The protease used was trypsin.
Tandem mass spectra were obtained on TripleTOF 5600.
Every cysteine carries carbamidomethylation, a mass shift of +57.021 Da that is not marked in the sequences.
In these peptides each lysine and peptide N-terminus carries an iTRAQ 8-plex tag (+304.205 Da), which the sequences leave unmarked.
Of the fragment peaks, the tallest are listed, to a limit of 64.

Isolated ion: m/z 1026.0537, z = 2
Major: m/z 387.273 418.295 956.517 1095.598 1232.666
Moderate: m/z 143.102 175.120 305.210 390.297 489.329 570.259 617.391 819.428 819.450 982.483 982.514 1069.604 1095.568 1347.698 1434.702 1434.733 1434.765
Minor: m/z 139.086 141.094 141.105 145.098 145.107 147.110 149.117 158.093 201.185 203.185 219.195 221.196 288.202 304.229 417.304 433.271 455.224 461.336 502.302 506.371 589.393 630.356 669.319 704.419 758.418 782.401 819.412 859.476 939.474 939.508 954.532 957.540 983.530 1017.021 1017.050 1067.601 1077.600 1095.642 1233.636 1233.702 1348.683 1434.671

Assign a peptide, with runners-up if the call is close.
IAQSDYIPTQQDVLR
Confidence: 0.99
Other candidates: none in contention

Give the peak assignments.
158.093 -> y1-NH3, 175.120 -> y1, 288.202 -> y2, 387.273 -> y3, 390.297 -> a1, 418.295 -> b1, 455.224 -> internal-PTQQ, 461.336 -> a2, 489.329 -> b2, 502.302 -> y4, 589.393 -> a3, 617.391 -> b3, 630.356 -> y5, 669.319 -> internal-PTQQDV, 704.419 -> b4, 758.418 -> y6, 819.450 -> b5, 859.476 -> y7, 939.474 -> y8-NH3, 956.517 -> y8, 982.514 -> b6, 1017.050 -> parent-H2O(2+), 1067.601 -> a7, 1069.604 -> y9, 1077.600 -> b7-H2O, 1095.598 -> b7, 1232.666 -> y10, 1347.698 -> y11, 1434.733 -> y12

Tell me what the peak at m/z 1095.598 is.
The peak at m/z 1095.598 comes from b7, that is, the first 7 residues (IAQSDYI), charge 1+.

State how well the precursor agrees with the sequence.
The mass error is -3.6 ppm, as the calculated m/z is 1026.0574.

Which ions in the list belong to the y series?
y1, y2, y3, y4, y5, y6, y7, y8, y9, y10, y11 and y12.